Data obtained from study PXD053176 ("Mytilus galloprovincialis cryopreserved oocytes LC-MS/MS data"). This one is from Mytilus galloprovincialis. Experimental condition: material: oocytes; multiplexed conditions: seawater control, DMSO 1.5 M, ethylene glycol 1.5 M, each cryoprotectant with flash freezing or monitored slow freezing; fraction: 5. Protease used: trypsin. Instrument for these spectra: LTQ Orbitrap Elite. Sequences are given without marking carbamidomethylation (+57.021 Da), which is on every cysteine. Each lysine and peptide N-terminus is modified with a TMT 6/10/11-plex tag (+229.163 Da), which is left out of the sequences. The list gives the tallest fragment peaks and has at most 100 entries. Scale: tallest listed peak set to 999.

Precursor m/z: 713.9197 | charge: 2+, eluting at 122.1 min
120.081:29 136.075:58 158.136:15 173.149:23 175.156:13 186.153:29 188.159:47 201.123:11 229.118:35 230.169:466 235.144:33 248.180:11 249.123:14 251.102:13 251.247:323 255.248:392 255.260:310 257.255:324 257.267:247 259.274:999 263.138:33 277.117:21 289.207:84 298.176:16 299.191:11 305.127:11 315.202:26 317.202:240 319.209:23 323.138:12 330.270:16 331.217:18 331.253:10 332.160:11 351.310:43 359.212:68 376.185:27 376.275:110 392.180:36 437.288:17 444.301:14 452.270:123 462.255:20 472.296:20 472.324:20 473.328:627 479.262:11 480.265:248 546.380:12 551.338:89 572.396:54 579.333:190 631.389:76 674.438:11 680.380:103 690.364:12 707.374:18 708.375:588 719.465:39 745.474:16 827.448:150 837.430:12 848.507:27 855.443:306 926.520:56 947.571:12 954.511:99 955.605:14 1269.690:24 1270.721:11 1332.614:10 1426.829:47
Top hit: SYVEFVPK
Assignment confidence: 0.99
Modified residues: only the fixed ones
Elemental formula: C63[13C]8H109N11[15N]2O17
Mass error: -1.8 ppm
Share of listed intensity explained: 55%
Cleavages seen: 7 of 7
Protein: Peptidase M12A domain-containing protein (MGAL_10B069747, A0A8B6DRB2)
Protein positions: 225-232
Protein's organism: Mytilus galloprovincialis
Measured neutral mass: 1425.825 Da
Residues the ladder does not order: none
Peak labels:
| m/z | ion |
|---|---|
| 473.328 | y_2 |
| 708.375 | b_4 |
| 230.169 | intact tag |
| 855.443 | b_5 |
| 480.265 | b_2 |
| 317.202 | b_1 |
| 579.333 | b_3 |
| 827.448 | a_5 |
| 452.270 | a_2 |
| 376.275 | y_1 |
| 680.380 | a_4 |
| 954.511 | b_6 |
| 551.338 | a_3 |
| 289.207 | a_1 |
| 136.075 | Imm-Y |
| 926.520 | a_6 |
| 572.396 | y_3 |
| 1426.829 | parent |
| 719.465 | y_4 |
| 392.180 | int YVE |
| 229.118 | int VE |
| 235.144 | int YV-CO |
| 263.138 | int YV |
| 120.081 | Imm-F |
| 376.185 | int VEF |
| 848.507 | y_5 |
| 277.117 | int EF |
| 462.255 | b_2-H2O |
| 249.123 | int EF-CO |
| 690.364 | b_4-H2O |
| 947.571 | y_6 |
| 837.430 | b_5-H2O |
| 201.123 | int VE-CO |